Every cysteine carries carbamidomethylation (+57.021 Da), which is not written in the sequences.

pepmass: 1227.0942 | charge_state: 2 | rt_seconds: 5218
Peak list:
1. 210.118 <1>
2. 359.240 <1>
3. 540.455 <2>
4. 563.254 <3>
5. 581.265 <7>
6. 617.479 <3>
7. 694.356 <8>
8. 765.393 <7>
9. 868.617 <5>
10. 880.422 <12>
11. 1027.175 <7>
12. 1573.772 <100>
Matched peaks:
- y3, 359.24
- y13, 1573.77
- b5, 581.27
- b6, 694.36
- b7, 765.39
- b8, 880.42
- b5-H2O, 563.25
Likeliest peptide: [Formyl]-NLSTHLADPWSTTVWQNDLAR
Match confidence: 0.35
Measured neutral mass: 2452.174 Da

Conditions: The sample was sourced from Chlamydomonas reinhardtii. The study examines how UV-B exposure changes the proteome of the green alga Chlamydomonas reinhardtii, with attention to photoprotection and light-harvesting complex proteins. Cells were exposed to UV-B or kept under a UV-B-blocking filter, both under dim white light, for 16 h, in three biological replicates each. Proteolysis was carried out with trypsin. Instrument | Q Exactive HF.